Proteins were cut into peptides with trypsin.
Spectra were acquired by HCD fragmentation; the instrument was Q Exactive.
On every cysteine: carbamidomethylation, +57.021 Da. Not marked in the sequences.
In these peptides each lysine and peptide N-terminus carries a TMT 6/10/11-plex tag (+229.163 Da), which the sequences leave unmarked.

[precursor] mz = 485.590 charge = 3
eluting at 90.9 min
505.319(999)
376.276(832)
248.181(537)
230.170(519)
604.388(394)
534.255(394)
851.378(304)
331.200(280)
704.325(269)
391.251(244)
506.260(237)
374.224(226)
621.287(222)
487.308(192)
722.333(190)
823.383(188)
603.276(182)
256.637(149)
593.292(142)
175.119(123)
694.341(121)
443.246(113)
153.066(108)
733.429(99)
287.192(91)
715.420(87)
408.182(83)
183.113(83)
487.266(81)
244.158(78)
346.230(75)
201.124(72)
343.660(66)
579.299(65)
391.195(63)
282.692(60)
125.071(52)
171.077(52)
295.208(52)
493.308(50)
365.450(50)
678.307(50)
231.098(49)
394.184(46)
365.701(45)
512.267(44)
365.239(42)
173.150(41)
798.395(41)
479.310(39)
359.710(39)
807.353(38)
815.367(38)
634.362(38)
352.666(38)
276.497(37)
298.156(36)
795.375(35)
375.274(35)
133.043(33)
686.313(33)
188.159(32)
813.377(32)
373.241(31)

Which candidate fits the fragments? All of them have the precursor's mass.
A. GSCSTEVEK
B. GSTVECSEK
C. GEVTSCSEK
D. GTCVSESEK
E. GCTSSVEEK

Option: A; peptide: GSCSTEVEK. Matched fragment ions of the b and y series: 10 for A, 4 for B, 3 for C, 4 for D and 6 for E.

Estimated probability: 0.99
Fragment ions: 505.32 = y2; 376.28 = y1; 230.17 = cleaved tag; 604.39 = y3; 534.26 = b3; 851.38 = b6; 704.33 = b5-18; 506.26 = a3; 374.22 = b2; 621.29 = b4; 487.31 = y2-18; 722.33 = b5; 823.38 = a6; 603.28 = b4-18; 593.29 = a4; 694.34 = a5; 733.43 = y4; 287.19 = b1; 715.42 = y4-18; 244.16 = y2-18^2; 346.23 = a2; 231.10 = int(TE); 133.04 = imm C(cam)